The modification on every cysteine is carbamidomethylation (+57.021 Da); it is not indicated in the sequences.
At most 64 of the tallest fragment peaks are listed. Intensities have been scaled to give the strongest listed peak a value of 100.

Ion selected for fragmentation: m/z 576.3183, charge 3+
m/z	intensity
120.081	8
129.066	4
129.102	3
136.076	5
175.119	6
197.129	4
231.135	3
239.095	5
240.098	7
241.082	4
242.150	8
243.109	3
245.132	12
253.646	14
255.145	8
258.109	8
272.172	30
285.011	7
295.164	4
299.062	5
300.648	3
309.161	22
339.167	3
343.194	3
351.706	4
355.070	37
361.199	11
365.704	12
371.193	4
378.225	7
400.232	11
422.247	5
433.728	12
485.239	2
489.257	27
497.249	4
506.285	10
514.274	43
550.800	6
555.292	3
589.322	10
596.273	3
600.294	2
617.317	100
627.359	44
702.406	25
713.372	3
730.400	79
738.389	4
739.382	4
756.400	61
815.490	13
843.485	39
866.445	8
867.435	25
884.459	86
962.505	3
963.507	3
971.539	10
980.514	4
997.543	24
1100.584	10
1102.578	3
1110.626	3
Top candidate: RGFQQLLQELNQPR
Estimated confidence: firm
Monoisotopic mass: 1725.9275 Da | Mass error: +3.3 ppm | Protein: Plasma serine protease inhibitor (SERPINA5, P05154) | Location: 109-122 | Observed mass: 1725.933 Da
What each peak is: immonium F 120.081, y(1) 175.119, int. QE-18 240.098, int. QL 242.150, int. NQ 243.109, b(4)^2+ 245.132, y(2)-17 255.145, int. QE 258.109, y(2) 272.172, b(5)-17^2+ 300.648, b(5)^2+ 309.161, b(3) 361.199, b(6)^2+ 365.704, int. LQE 371.193, y(3) 400.232, b(7)^2+ 422.247, y(7)-18^2+ 433.728, int. QELN 485.239, b(4) 489.257, y(4)-17 497.249, y(4) 514.274, b(9)^2+ 550.800, a(5) 589.322, b(5)-17 600.294, b(5) 617.317, y(5) 627.359, a(6) 702.406, b(6)-17 713.372, b(6) 730.400, y(6)-18 738.389, y(6) 756.400, a(7) 815.490, b(7) 843.485, y(7)-18 866.445, y(7)-17 867.435, y(7) 884.459, b(8) 971.539, y(8)-17 980.514, y(8) 997.543, b(9) 1100.584, y(9) 1110.626

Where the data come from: Source species: Homo sapiens. The technique used to fragment the peptides was HCD.